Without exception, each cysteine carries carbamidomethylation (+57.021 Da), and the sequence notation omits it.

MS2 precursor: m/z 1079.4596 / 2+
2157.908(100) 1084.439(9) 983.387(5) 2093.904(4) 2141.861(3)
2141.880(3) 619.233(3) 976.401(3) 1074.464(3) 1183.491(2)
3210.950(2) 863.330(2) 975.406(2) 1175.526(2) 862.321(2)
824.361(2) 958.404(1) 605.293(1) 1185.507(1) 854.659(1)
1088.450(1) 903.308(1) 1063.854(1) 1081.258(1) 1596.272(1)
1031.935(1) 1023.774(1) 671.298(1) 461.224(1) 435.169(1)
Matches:
- M[+15.9949]AVDDADQLVTCSMDDTVR, 90%
Mods: oxidation on M1
Molecular formula: C84H140N24O36S3
Precursor mass error: +1.0 ppm
Identified fragments:
y5	605.29
b6	619.23
b8	862.32
b9	975.41
y8	983.39
b10	1074.46
y9	1084.44
b11	1175.53
y10	1183.49
prec	2157.91

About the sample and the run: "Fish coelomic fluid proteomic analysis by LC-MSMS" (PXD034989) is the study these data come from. Protein digestion was performed with trypsin. Acquired on timsTOF Pro.